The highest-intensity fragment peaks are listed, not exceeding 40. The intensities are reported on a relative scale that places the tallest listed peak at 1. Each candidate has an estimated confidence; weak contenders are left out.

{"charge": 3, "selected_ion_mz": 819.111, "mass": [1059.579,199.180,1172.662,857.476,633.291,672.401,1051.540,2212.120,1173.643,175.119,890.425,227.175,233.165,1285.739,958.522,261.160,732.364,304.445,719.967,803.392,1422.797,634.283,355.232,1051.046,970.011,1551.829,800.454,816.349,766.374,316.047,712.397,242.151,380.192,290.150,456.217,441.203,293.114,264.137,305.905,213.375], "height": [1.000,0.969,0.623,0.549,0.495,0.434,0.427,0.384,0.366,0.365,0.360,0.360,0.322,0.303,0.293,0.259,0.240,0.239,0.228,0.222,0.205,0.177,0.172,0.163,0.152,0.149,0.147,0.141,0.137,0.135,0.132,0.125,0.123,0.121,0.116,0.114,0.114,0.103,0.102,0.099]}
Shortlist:
1. LLQYSDALEHLLTTGQGVVLER, 0.99
PTMs: none | Monoisotopic mass: 2454.3118 Da | Organism: Homo sapiens | Observed mass: 2454.311 Da
Fragment matches: 175.119: y1+ | 199.180: a2+ | 227.175: b2+ | 242.151: int(LQ) | 355.232: b3+ | 380.192: int(LEH) | 672.401: y6+ | 800.454: y7+ | 857.476: y8+ | 958.522: y9+ | 1051.046: y19++ | 1059.579: y10+ | 1172.662: y11+ | 1285.739: y12+ | 1422.797: y13+ | 1551.829: y14+ | 2212.120: y20-NH3+

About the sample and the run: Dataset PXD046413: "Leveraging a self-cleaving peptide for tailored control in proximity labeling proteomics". In terms of species, the sample is from Homo sapiens. Sample conditions: material: cells; extract: streptavidin pull-down of biotinylated proteins. Digest: trypsin. Run on Q Exactive HF. Fragment m/z values are singly charged equivalents where a charge could be assigned, and as recorded otherwise.